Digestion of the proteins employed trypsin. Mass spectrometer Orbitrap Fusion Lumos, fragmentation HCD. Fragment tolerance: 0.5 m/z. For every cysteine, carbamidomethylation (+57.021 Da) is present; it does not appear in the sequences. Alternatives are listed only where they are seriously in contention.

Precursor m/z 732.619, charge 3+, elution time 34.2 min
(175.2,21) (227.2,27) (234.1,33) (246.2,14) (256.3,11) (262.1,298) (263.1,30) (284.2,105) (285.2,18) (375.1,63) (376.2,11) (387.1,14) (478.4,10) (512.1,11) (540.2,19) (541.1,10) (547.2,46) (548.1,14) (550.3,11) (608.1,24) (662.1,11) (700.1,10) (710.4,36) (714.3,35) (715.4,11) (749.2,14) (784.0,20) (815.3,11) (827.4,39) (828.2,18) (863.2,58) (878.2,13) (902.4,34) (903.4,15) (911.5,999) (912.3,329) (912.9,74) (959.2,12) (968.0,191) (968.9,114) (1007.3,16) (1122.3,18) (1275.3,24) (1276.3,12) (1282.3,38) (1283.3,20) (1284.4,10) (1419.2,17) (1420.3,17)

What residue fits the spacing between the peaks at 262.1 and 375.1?
Taking the difference yields 113.0, in agreement with leucine or isoleucine (L/I), residue mass 113.1.

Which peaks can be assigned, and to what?
911.5 y15++
262.1 b2+
968.0 y16++
375.1 b3+
863.2 y14++
547.2 y4+
827.4 y13++
1282.3 y10+
710.4 y11++
902.4 y15-H2O++
234.1 a2+
608.1 y15+++
175.2 y1+
784.0 y12++
1283.3 y10+ 13C
548.1 y4+ 13C
376.2 b3+ 13C

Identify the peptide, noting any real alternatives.
TCIPASFHCDEESDCPDR
P(correct): 99%